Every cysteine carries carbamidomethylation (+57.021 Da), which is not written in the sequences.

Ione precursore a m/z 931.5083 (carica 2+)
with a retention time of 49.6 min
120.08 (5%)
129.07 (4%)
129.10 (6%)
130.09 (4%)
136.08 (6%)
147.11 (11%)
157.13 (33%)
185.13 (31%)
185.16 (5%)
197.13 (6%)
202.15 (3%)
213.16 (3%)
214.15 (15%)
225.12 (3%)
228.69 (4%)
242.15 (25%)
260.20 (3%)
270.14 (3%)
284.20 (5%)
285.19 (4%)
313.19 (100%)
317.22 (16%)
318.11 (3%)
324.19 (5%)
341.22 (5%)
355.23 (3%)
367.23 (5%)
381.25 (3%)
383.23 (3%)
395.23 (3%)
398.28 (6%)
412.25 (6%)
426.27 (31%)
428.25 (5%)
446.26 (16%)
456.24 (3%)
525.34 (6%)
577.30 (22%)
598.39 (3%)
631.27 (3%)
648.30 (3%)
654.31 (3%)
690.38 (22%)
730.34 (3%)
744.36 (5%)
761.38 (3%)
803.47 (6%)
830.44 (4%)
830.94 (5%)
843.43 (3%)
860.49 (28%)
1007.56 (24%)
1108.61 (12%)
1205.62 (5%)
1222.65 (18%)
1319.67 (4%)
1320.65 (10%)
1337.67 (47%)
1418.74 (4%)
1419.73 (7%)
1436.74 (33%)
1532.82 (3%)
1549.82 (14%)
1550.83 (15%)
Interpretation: ALQLVDNTFGLLMEGLK (almost certain)
Modifications: none | Molecular formula: C84H140N20O25S | Precursor error: +0.1 ppm | Intensity explained: 87% | Cleavages seen: 15 of 16 | Measured neutral mass: 1861.002 Da | Order not shown by the fragments: A1-L2
Annotation:
* 147.11 = y1
* 260.20 = y2
* 317.22 = y3
* 446.26 = y4
* 577.30 = y5
* 690.38 = y6
* 803.47 = y7
* 860.49 = y8
* 1007.56 = y9
* 1108.61 = y10
* 1222.65 = y11
* 1337.67 = y12
* 1436.74 = y13
* 1549.82 = y14
* 185.13 = b2
* 313.19 = b3
* 426.27 = b4
* 525.34 = b5
* 129.10 = y1-H2O
* 130.09 = y1-NH3
* 428.25 = y4-H2O
* 1205.62 = y11-NH3
* 1319.67 = y12-H2O
* 1320.65 = y12-NH3
* 1418.74 = y13-H2O
* 1419.73 = y13-NH3
* 830.44 = y15-H2O(2+)
* 830.94 = y15-NH3(2+)
* 157.13 = a2
* 285.19 = a3
* 398.28 = a4
* 213.16 = internal LV
* 214.15 = internal LQ-CO
* 242.15 = internal LQ
* 284.20 = internal GLL
* 318.11 = internal MEG
* 355.23 = internal LQL
* 456.24 = internal QLVD
* 120.08 = imm(F)
* 1550.83 = y14 M+1

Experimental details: Protease used: trypsin. Setup: Q Exactive HF, HCD.